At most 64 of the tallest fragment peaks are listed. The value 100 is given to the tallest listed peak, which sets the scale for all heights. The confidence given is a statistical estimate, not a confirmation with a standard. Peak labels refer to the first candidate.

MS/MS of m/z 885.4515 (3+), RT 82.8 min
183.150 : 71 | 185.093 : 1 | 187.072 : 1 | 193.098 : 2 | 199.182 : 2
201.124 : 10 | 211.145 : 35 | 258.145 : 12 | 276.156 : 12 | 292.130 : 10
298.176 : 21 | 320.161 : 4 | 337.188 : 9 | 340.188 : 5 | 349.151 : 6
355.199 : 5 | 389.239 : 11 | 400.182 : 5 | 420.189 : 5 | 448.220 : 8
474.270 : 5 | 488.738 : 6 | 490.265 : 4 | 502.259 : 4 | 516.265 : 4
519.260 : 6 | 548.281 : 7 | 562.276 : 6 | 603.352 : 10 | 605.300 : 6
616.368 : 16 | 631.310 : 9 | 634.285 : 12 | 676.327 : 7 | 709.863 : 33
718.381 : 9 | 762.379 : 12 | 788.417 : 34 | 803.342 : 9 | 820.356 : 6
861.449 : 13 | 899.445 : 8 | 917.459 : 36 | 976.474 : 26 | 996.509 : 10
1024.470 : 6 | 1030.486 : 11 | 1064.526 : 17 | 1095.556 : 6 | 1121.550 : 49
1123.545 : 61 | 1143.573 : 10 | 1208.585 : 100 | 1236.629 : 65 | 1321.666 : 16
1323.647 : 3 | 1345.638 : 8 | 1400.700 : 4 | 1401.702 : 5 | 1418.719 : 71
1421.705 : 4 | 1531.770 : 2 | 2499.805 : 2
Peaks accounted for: 276.16 = y2 +EK | 389.24 = y3 +I | 616.37 = y5 +NL | 788.42 = y7 +GD | 917.46 = y8 +E | 1064.53 = y9 +F | 1121.55 = y10 +G | 1208.59 = y11 +S | 1321.67 = y12 +I | 1418.72 = y13 +P | 709.86 = y13^2+ | 320.16 = b3 +VGY | 448.22 = b4 +Q | 519.26 = b5 +A | 634.29 = b6 +D | 762.38 = b7 +K | 861.45 = b8 +V | 976.47 = b9 +D | 488.74 = b9^2+ | 1123.55 = b10 +F | 562.28 = b10^2+ | 1236.63 = b11 +I | 258.15 = y2-H2O | 899.45 = y8-H2O | 1400.70 = y13-H2O | 1401.70 = y13-NH3 | 1095.56 = y20-NH3^2+ | 183.15 = IP-CO internal | 187.07 = AD internal | 201.12 = IS internal | 211.15 = IP internal | 292.13 = YQ internal | 298.18 = PIS internal | 349.15 = GYQ internal | 355.20 = PISG internal | 400.18 = GDNL internal | 420.19 = GYQA internal | 490.27 = KVDF internal | 631.31 = PISGFE internal
Leading candidate: VGYQADKVDFIPISGFEGDNLIEK (confidence 0.99)
Mods: none
Calculated monoisotopic mass: 2653.3275 Da
Error: +1.9 ppm
Matched intensity: 86%
Cleavages seen: 18 of 23
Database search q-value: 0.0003
Protein: Elongation factor 1-alpha (PF3D7_1357000, Q8I0P6)
Protein positions: 179-202
Taxon: Plasmodium falciparum
Precursor neutral mass: 2653.333 Da
Stretches of unproven order: V1-Y3, G18-D19, N20-L21, E23-K24

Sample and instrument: The sample originates from Plasmodium falciparum 3D7. Experimental condition: strain: 3D7. Protease: trypsin. Spectra were acquired by HCD fragmentation; the instrument was Q Exactive HF-X.